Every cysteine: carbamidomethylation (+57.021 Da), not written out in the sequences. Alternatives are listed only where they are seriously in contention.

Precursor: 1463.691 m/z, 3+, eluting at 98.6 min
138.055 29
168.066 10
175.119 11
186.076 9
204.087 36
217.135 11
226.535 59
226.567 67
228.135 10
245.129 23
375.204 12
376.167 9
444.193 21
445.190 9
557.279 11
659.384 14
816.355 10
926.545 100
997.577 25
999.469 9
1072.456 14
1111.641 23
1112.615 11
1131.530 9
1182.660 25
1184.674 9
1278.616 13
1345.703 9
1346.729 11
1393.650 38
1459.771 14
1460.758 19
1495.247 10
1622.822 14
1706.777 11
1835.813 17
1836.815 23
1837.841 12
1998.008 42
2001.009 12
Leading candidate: LNFVIDEHYFDPTDEPSMQIPFMYNYANAPGLTAIQAR
Estimated probability: 0.90
Alternative assignments: n/a
Elemental formula: C200H290N48O60S2; Monoisotopic mass: 4388.0558 Da; Bond coverage: 14 of 37; Source protein: Glycoside hydrolase family 92 protein (FOMPIDRAFT_62080, S8F5G2); Position in protein: 618-655; Observed mass: 4388.051 Da
Peak labels: [(926.545, "y9"), (1998.008, "y18"), (1393.650, "b11"), (1182.660, "y12"), (997.577, "y10"), (1836.815, "b15 isotope"), (245.129, "int. PF"), (444.193, "int. PSMQ"), (1835.813, "b15"), (1622.822, "y15"), (1459.771, "y14"), (659.384, "y6"), (1278.616, "b10"), (375.204, "b3"), (175.119, "y1"), (557.279, "b9-H2O 2+"), (1706.777, "b14"), (217.135, "int. PF-CO"), (228.135, "b2"), (376.167, "int. PFM")]

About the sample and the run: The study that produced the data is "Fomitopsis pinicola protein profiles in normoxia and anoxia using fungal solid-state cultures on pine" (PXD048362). organism=Fomitopsis pinicola. Shotgun proteomics compared the brown-rot fungus Fomitopsis pinicola grown in solid-state culture on pine wood under normoxia (air) and anoxia (nitrogen). The aim was to characterise the molecular changes, including wood-degrading enzymes, induced by each atmosphere. The digesting enzyme was trypsin. The peptides were measured on Orbitrap Exploris 480.